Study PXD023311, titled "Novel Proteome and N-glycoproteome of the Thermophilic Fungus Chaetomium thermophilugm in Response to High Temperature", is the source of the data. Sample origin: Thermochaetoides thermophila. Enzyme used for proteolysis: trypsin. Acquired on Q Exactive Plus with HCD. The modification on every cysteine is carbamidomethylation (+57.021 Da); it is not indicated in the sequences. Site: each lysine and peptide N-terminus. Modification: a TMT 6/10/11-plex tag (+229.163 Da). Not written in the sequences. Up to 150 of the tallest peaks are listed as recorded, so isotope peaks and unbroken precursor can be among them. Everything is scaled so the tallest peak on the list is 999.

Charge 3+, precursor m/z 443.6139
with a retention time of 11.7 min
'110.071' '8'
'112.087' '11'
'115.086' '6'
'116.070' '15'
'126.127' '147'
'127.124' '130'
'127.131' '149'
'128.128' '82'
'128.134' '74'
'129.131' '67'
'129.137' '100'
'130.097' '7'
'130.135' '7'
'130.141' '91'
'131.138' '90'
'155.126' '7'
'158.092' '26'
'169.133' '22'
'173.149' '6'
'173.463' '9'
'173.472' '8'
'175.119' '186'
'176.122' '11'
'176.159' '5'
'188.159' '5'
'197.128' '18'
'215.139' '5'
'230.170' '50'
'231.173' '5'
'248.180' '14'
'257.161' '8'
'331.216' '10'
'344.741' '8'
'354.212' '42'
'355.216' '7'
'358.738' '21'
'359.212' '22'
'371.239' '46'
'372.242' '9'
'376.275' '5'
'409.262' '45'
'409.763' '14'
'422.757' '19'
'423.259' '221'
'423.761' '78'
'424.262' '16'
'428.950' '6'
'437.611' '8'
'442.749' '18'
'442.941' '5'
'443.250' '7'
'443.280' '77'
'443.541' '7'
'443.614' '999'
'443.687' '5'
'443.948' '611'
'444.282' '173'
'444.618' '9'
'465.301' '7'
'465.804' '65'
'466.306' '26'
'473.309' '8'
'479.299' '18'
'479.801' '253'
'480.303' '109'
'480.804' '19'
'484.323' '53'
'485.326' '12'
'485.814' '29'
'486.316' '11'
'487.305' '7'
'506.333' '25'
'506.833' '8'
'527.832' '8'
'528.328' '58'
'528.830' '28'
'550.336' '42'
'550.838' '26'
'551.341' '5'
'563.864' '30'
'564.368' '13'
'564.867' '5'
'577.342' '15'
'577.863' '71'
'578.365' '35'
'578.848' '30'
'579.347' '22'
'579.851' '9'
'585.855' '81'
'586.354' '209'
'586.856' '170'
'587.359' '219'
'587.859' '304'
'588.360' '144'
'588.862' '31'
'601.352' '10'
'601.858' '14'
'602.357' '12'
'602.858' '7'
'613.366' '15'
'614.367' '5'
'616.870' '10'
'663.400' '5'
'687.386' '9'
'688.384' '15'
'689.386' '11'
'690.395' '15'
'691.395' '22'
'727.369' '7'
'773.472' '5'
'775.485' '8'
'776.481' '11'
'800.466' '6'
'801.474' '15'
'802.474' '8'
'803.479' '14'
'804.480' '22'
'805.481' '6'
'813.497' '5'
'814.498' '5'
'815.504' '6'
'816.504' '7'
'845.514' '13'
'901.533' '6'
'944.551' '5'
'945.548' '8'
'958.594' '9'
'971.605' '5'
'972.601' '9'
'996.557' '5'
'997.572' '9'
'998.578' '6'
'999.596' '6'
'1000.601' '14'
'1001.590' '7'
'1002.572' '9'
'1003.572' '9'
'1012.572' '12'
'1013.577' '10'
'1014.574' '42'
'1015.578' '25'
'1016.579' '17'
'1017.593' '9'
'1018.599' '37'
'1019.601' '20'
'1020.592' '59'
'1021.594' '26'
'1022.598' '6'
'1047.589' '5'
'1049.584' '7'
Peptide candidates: {"EKEIPVR": "confident"}
PTMs: only the fixed ones | Elemental formula: C54[13C]8H107N13[15N]2O16 | Calculated mass: 1327.8229 Da | Precursor mass error: -2.3 ppm | Backbone bonds with an ion: 6 of 6 | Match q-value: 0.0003 | Organism: Chaetomium thermophilum | Neutral mass: 1327.820 Da | Order taken from the database: none
Ion assignments:
immonium R-NH3	112.087
reporter ion	126.127
reporter ion	127.124
reporter ion	127.131
reporter ion	128.128
reporter ion	128.134
reporter ion	129.131
reporter ion	129.137
reporter ion	130.135
reporter ion	130.141
reporter ion	131.138
y1-NH3	158.092
y1	175.119
y1 iso1	176.122
whole tag	230.170
whole tag iso1	231.173
y2-NH3	257.161
a1	331.216
y3-NH3	354.212
y3-NH3 iso1	355.216
b2 2+	358.738
b1	359.212
y3	371.239
y3 iso1	372.242
b3 2+	423.259
b3 2+ iso1	423.761
b3 2+ iso2	424.262
parent-H2O 3+	437.611
parent 3+	443.614
parent 3+ iso1	443.948
parent 3+ iso2	444.282
parent 3+ iso3	444.618
b4 2+	479.801
b4 2+ iso1	480.303
b4 2+ iso2	480.804
y4	484.323
y4 iso1	485.326
y6 2+	485.814
y6 2+ iso1	486.316
b5 2+	528.328
b5 2+ iso1	528.830
b6 2+	577.863
b6 2+ iso1	578.365
y5	613.366
y5 iso1	614.367
b3	845.514
b4	958.594